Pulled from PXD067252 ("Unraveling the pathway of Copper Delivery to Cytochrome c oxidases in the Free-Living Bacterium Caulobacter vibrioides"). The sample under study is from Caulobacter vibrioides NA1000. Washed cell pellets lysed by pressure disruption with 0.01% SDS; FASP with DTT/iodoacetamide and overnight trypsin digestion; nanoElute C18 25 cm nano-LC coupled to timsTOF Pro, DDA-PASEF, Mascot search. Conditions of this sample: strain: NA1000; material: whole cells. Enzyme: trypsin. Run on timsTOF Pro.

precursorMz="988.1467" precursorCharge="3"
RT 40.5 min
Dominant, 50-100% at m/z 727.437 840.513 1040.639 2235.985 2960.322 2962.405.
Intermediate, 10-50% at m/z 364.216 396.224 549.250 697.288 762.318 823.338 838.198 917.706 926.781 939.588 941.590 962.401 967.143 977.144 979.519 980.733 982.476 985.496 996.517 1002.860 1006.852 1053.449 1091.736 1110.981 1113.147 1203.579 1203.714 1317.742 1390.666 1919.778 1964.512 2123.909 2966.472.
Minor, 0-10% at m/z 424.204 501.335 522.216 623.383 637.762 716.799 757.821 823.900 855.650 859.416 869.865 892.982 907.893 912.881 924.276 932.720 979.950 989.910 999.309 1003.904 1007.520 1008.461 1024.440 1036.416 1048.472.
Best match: GQPIYHYM[Oxidation]GC[Carbamidomethyl]STFSNYTVLPEIAVAK
Chance of being right: 0.90
Modifications: oxidation on M8 and carbamidomethylation on C10
Formula: C134H200N32O40S2
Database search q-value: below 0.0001
Source protein: S-(hydroxymethyl)glutathione dehydrogenase (CCNA_02601, A0A0H3CCJ0)
Neutral mass: 2961.418 Da
Order not shown by the fragments: G1-I4, Y5-Y7, M8-S14, P20-E21, I22-K26
Fragment matches: 727.437 = y7; 2962.405 = precursor; 840.513 = y8; 2235.985 = b19; 1040.639 = y10; 982.476 = precursor-NH3^3; 939.588 = y9; 697.288 = b12-H2O^2; 396.224 = b4; 1203.714 = y11; 823.338 = b14^2; 364.216 = y7^2; 1053.449 = b18-NH3^2; 1317.742 = y12; 501.335 = y5; 859.416 = b7; 1003.904 = b17-NH3^2